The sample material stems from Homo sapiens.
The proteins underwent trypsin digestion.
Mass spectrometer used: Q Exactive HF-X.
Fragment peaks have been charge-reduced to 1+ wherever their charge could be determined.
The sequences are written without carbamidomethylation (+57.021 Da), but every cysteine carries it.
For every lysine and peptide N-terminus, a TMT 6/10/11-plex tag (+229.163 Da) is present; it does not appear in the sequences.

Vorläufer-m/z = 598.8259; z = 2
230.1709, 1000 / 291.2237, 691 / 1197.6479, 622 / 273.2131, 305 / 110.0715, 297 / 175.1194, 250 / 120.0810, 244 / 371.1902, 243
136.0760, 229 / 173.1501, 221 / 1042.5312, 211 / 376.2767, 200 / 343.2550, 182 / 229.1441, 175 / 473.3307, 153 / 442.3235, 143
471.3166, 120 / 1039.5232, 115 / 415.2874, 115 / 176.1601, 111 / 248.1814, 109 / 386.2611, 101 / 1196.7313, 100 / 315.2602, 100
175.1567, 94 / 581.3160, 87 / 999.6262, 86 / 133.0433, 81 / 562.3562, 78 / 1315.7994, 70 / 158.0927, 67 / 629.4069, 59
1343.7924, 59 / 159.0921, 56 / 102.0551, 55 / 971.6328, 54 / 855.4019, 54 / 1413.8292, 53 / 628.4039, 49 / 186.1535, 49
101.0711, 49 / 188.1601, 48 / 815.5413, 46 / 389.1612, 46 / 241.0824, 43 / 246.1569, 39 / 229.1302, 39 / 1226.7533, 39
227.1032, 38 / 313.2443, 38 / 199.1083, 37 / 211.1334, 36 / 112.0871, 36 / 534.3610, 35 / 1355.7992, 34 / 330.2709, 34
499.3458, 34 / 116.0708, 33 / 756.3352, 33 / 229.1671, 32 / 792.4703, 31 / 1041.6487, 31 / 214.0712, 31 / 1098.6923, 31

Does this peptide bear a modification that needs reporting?
Nope.

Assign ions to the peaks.
175.1194 is y1 | 246.1569 is y2 | 343.2550 is b1 | 442.3235 is b2 | 628.4039 is b3 | 158.0927 is y1-NH3 | 229.1302 is y2-NH3 | 389.1612 is y3-NH3 | 315.2602 is a1 | 112.0871 is imm. R-NH3 | 133.0433 is imm. C(cam) | 136.0760 is imm. Y | 159.0921 is imm. W | 230.1709 is cleaved tag

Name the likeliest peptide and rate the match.
LVWYCAR
Estimated probability: 90%

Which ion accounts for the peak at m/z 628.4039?
At m/z 628.4039: b3, corresponding to the first 3 residues (LVW), charge 1+.